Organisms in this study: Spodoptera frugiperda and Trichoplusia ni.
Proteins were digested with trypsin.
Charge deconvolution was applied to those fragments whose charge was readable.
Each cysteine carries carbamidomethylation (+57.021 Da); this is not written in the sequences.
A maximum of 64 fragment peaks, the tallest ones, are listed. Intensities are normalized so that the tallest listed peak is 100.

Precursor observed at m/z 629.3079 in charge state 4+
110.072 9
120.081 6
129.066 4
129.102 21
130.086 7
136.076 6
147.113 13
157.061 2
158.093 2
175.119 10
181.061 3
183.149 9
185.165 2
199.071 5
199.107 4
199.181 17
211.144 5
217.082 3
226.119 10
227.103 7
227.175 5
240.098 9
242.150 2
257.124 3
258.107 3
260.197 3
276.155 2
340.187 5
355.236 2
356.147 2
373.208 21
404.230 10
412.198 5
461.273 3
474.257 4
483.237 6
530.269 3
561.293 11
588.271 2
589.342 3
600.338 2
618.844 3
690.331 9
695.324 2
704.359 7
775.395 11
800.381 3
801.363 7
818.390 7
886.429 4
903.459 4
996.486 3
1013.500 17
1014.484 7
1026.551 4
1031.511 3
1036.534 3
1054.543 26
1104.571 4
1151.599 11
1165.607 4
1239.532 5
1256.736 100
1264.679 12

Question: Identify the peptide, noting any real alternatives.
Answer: KVEDKPEEVPIESSEQESTPEK
Assignment confidence: very high

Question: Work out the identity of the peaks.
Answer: b9 at 1054.543, y3 at 373.208, y1-H2O at 129.102, y1 at 147.113, b11 at 1264.679, y5 at 561.293, b10 at 1151.599, b14-H2O 2+ at 775.395, y6 at 690.331, y7 at 818.390, y7-NH3 at 801.363, y1-NH3 at 130.086, b2-NH3 at 211.144, b3-NH3 at 340.187, a9 at 1026.551, y4 at 474.257, b9-H2O at 1036.534, y7-H2O at 800.381, y2 at 276.155, b5 at 600.338, internal PEE at 356.147

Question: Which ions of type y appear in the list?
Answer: y1, y2, y3, y4, y5, y6 and y7.

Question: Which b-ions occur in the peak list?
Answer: b5, b9, b10 and b11.

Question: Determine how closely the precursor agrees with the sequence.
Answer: That is an error of +0.2 ppm, since the calculated m/z is 629.3078.